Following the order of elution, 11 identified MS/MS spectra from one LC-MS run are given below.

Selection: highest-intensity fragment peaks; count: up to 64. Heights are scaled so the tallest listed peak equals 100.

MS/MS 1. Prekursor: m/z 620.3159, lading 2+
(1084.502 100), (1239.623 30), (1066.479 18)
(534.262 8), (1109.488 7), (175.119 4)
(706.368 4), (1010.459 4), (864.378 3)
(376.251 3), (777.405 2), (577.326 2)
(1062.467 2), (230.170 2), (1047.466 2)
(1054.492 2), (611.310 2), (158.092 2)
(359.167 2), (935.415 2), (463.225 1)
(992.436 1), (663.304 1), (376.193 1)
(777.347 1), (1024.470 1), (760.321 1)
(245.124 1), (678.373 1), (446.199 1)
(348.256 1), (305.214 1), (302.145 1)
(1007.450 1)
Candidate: [TMTpro]-ASNEASGGSR
Confidence: 0.99
Theoretical neutral mass: 1238.6176 Da
Fragment annotation:
ion	m/z
y1	175.119
y4	376.193
y5	463.225
y6	534.262
y7	663.304
y8	777.347
y9	864.378
b1	376.251
b3	577.326
b4	706.368
b5	777.405
y1-NH3	158.092
y2-NH3	245.124
y3-NH3	302.145
y4-NH3	359.167
y5-NH3	446.199
y8-NH3	760.321
a1	348.256
a4	678.373
precursor-H2O++	611.310
precursor	1239.623
whole tag	305.214

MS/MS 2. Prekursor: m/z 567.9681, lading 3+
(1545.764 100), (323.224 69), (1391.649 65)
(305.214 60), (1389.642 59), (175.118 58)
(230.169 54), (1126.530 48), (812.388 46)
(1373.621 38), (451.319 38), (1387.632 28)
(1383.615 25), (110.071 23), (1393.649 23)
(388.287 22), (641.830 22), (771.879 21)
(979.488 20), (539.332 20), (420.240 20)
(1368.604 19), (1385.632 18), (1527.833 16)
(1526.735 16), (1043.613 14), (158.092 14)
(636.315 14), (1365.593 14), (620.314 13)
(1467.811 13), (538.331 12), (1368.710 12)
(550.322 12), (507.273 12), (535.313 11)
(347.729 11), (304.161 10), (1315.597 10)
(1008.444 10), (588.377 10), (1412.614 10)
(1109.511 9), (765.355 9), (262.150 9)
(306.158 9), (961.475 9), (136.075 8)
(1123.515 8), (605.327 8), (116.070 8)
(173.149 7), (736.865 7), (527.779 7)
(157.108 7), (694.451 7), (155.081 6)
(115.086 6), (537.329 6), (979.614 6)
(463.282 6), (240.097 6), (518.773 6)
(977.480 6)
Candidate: [TMTpro]-DSEEQDK[TMTpro]SR
Confidence: 0.90
Theoretical neutral mass: 1700.8826 Da
Fragment annotation:
ion	m/z
y1	175.118
y2	262.150
y3	694.451
y3++	347.729
y8++	641.830
b1	420.240
b2	507.273
b3	636.315
b4	765.355
b6	1008.444
y1-H2O	157.108
y1-NH3	158.092
whole tag	305.214

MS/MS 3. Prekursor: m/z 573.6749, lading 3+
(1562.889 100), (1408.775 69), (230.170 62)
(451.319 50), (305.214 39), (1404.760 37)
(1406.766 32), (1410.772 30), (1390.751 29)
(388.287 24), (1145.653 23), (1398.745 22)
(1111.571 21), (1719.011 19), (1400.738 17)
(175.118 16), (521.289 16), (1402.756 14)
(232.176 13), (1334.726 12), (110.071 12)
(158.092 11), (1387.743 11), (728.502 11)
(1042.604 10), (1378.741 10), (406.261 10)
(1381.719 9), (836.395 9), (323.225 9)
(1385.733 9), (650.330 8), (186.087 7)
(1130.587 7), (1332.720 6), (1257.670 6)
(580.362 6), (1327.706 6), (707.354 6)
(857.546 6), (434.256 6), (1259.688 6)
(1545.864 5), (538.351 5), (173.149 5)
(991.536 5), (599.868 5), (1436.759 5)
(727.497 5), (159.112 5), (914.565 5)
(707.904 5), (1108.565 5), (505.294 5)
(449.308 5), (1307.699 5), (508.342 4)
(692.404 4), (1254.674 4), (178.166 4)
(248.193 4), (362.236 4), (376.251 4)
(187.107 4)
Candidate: [TMTpro]-TDEGEK[TMTpro]K[TMTpro]
Confidence: 0.90
Theoretical neutral mass: 1718.0032 Da
Fragment annotation:
ion	m/z
y1	451.319
y5++	599.868
b1	406.261
b2	521.289
b3	650.330
b4	707.354
b5	836.395
precursor	1719.011
whole tag	305.214

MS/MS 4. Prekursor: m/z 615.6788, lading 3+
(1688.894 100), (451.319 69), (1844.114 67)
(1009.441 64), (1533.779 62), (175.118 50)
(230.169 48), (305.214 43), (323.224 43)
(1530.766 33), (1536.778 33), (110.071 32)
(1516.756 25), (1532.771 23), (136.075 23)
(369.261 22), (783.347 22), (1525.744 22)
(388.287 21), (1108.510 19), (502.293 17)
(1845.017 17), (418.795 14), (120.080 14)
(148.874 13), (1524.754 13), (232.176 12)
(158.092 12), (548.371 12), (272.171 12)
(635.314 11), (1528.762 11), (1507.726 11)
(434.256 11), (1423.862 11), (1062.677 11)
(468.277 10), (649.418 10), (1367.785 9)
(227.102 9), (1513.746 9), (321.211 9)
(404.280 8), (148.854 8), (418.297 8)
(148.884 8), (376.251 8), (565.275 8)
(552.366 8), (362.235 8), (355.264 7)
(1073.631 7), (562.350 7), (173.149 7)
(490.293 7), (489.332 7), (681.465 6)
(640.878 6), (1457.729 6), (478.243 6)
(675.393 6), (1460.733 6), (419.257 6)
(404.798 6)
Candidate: [TMTpro]-K[TMTpro]VPEMSSMATR
Confidence: 0.99
Theoretical neutral mass: 1844.0145 Da
Fragment annotation:
ion	m/z
y1	175.118
y4	478.243
y5	565.275
y7	783.347
y9	1009.441
y10	1108.510
b1++	369.261
b2++	418.795
b4	1062.677
b6++	640.878
b7	1367.785
y1-NH3	158.092
b7-H2O++	675.393
precursor	1845.017
whole tag	305.214

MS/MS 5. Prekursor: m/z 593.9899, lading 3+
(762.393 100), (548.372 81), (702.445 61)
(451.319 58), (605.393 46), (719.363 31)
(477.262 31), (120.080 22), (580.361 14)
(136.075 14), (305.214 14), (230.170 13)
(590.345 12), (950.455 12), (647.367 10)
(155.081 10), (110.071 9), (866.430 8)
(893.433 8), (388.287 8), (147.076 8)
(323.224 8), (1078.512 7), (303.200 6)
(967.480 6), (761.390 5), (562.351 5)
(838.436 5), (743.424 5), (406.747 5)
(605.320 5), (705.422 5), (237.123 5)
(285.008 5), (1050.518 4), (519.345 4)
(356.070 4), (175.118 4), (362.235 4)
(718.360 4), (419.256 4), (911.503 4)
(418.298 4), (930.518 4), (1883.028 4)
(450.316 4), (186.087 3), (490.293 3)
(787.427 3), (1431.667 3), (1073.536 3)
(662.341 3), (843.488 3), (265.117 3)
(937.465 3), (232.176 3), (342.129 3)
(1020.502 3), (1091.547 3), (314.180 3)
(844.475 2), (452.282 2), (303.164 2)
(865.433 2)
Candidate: [TMTpro]-GDLGDMGQPGPK[TMTpro]
Confidence: 0.99
Theoretical neutral mass: 1778.9482 Da
Fragment annotation:
ion	m/z
y1	451.319
y2	548.372
y3	605.393
y3++	303.200
y4	702.445
b1	362.235
b2	477.262
b3	590.345
b4	647.367
b5	762.393
b6	893.433
b7	950.455
b8	1078.512
a3	562.351
a6	865.433
a8	1050.518
PG internal	155.081
GQ internal	186.087
whole tag	305.214
Looks chimeric with: [TMTpro]-NADGGFATYEK[TMTpro], charge 3, m/z 594.32; its peaks: b2 490.293, y2 580.361, b3 605.320, b4 662.341, b5 719.363, y3 743.424, y4 844.475, b6 866.430, b7 937.465

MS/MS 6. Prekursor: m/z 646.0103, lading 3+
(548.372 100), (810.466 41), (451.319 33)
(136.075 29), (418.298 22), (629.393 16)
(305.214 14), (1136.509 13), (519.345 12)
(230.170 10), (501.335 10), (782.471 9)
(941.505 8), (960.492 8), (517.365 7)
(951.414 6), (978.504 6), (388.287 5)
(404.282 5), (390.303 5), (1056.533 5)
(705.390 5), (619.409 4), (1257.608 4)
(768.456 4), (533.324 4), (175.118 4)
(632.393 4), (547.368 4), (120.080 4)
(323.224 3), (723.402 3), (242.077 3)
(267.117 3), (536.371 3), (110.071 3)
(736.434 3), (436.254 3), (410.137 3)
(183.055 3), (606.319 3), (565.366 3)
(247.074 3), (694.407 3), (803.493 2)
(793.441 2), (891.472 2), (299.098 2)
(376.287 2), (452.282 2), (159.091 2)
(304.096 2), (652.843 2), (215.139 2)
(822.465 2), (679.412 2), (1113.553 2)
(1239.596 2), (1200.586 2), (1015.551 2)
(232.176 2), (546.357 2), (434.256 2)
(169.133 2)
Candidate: [TMTpro]-LTQYMDGSGMPK[TMTpro]
Confidence: 0.99
Theoretical neutral mass: 1935.0091 Da
Fragment annotation:
ion	m/z
y1	451.319
y2	548.372
y3	679.412
y4	736.434
b1	418.298
b2	519.345
b4	810.466
b5	941.505
b6	1056.533
b7	1113.553
b8	1200.586
b9	1257.608
b2-H2O	501.335
b3-H2O	629.393
b4-NH3	793.441
b9-H2O	1239.596
a1	390.303
a3	619.409
a4	782.471
MD internal	247.074
MDG internal	304.096
YMD internal	410.137
imm(Y)	136.075
whole tag	305.214

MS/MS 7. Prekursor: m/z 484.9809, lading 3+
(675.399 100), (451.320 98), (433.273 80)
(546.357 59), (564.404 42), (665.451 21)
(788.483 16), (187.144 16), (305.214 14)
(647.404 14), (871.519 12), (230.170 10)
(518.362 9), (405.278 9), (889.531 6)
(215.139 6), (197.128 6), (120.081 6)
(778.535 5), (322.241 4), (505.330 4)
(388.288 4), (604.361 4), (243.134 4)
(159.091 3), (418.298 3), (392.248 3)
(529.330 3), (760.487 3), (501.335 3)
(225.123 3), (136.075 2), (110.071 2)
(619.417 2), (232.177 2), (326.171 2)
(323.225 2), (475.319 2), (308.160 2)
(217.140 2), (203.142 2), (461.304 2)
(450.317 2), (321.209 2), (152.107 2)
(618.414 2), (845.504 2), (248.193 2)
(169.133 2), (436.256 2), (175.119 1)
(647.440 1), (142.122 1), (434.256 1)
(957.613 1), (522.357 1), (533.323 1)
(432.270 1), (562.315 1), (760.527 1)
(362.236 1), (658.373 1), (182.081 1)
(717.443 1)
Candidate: [TMTpro]-QLELTLK[TMTpro]
Confidence: 0.99
Theoretical neutral mass: 1451.9209 Da
Fragment annotation:
ion	m/z
y1	451.320
y2	564.404
y3	665.451
y4	778.535
b1	433.273
b2	546.357
b3	675.399
b4	788.483
b5	889.531
y3-H2O	647.440
y4-H2O	760.527
b2-NH3	529.330
b3-NH3	658.373
b5-H2O	871.519
a1	405.278
a2	518.362
a3	647.404
a4	760.487
LT-CO internal	187.144
LT-H2O internal	197.128
LT internal	215.139
LE-H2O internal	225.123
LE internal	243.134
whole tag	305.214

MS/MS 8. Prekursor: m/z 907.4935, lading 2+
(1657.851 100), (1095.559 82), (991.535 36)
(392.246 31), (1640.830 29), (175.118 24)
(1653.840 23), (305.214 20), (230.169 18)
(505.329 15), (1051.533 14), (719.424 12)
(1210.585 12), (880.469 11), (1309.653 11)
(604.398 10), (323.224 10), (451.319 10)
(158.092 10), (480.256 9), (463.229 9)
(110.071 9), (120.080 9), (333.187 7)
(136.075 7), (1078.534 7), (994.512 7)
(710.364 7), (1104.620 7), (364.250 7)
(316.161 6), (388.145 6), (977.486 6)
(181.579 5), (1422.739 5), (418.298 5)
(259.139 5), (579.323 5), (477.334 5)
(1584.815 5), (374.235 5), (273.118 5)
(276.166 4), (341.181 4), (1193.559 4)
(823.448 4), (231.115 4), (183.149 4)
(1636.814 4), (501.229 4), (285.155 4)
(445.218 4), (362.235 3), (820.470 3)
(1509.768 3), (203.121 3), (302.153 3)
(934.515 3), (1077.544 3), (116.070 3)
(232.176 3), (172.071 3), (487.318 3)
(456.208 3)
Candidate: [TMTpro]-SIVDTNGIMVFGTR
Confidence: 0.99
Theoretical neutral mass: 1812.9729 Da
Fragment annotation:
ion	m/z
y1	175.118
y2	276.166
y3	333.187
y4	480.256
y5	579.323
y6	710.364
y7	823.448
y8	880.469
y9	994.512
y10	1095.559
y11	1210.585
y12	1309.653
y13	1422.739
b1	392.246
b2	505.329
b3	604.398
b4	719.424
b5	820.470
b6	934.515
b7	991.535
b8	1104.620
y1-NH3	158.092
y2-NH3	259.139
y3-NH3	316.161
y4-NH3	463.229
y9-NH3	977.486
y10-H2O	1077.544
y10-NH3	1078.534
y11-NH3	1193.559
b2-H2O	487.318
a1	364.250
a2	477.334
NG internal	172.071
MV-CO internal	203.121
MV internal	231.115
TNG internal	273.118
NGI internal	285.155
GIM internal	302.153
DTNG internal	388.145
imm(F)	120.080
whole tag	305.214

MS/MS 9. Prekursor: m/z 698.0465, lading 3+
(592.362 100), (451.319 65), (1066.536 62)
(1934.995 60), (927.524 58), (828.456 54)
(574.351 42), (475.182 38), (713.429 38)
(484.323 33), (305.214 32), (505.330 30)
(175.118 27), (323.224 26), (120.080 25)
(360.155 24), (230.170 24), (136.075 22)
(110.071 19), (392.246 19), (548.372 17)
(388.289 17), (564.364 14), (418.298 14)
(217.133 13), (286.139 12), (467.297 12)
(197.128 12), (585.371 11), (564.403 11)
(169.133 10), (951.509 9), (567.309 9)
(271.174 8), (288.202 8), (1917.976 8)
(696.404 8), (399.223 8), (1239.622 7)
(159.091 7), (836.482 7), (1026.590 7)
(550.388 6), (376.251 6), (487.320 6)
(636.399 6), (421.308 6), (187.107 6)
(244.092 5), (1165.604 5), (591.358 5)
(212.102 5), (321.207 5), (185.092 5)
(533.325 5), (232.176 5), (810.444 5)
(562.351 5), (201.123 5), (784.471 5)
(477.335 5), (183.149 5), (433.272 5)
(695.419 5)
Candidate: [TMTpro]-SLSPFDDVVDQTPVIR
Confidence: 0.99
Theoretical neutral mass: 2091.1173 Da
Fragment annotation:
ion	m/z
y1	175.118
y2	288.202
y4	484.323
y5	585.371
y6	713.429
y7	828.456
y8	927.524
y9	1026.590
b1	392.246
b2	505.330
b3	592.362
b5	836.482
b6	951.509
b7	1066.536
b8	1165.604
y2-NH3	271.174
y4-NH3	467.297
y6-H2O	695.419
y6-NH3	696.404
y7-H2O	810.444
y11-NH3	1239.622
b2-H2O	487.320
b3-H2O	574.351
a2	477.335
a3	564.364
PV-CO internal	169.133
SP internal	185.092
PV internal	197.128
LS internal	201.123
DQ internal	244.092
PFD internal	360.155
PFDD internal	475.182
imm(F)	120.080
whole tag	305.214

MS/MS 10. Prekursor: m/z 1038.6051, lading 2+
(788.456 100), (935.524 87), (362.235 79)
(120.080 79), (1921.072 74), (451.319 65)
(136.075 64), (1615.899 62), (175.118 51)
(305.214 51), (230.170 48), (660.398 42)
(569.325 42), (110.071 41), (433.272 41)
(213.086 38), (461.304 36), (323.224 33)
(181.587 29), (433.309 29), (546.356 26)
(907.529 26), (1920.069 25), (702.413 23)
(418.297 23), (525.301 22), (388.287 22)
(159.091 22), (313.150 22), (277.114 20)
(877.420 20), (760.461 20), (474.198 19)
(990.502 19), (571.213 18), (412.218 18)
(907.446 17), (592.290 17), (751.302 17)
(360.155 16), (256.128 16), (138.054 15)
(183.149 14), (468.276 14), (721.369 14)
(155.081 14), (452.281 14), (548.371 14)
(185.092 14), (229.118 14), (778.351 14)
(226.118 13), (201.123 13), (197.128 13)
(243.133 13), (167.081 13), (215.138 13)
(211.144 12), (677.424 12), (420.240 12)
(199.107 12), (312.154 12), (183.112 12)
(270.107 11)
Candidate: [TMTpro]-GVPGSAVLLFEVELVSR
Confidence: 0.90
Theoretical neutral mass: 2075.1951 Da
Fragment annotation:
ion	m/z
y1	175.118
y15	1615.899
b1	362.235
b2	461.304
b5	702.413
a2	433.309
imm(F)	120.080
whole tag	305.214

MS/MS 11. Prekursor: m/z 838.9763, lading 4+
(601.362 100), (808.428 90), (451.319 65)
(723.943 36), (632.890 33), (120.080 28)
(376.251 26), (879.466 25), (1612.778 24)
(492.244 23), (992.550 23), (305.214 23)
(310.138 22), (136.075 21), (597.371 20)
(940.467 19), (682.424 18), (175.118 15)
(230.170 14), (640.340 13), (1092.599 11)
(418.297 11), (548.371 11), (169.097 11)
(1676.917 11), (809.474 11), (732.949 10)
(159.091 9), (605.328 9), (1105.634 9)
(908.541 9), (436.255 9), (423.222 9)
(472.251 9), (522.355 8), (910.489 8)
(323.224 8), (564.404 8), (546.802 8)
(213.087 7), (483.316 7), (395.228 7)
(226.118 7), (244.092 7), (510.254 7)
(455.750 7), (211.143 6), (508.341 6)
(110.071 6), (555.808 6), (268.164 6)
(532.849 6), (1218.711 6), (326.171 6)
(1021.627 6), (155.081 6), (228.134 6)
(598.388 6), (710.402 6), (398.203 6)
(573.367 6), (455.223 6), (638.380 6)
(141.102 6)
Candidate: [TMTpro]-APQPPDLSLLAYEPLGPALLLAPAPAPAER
Confidence: 0.90
Theoretical neutral mass: 3351.8767 Da
Fragment annotation:
ion	m/z
y1	175.118
y4	472.251
y6	640.340
y8	808.428
y9	879.466
y10	992.550
y11	1105.634
y12	1218.711
b1	376.251
b3	601.362
b6	910.489
y4-NH3	455.223
b8-H2O	1092.599
a3	573.367
GPA internal	226.118
PLG internal	268.164
PPD internal	310.138
PDL internal	326.171
PPDL internal	423.222
PLGPA internal	436.255
PPDLS internal	510.254
imm(Y)	136.075
whole tag	305.214

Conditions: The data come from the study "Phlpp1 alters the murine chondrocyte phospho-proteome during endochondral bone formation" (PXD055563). The origin of the sample is Mus musculus. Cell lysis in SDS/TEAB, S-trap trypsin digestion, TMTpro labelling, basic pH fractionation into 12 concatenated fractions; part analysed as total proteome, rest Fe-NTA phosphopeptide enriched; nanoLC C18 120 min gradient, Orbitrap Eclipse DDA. Sample details: material: chondrocytes; extract: total protein (unenriched); fraction: 12. Digested with trypsin.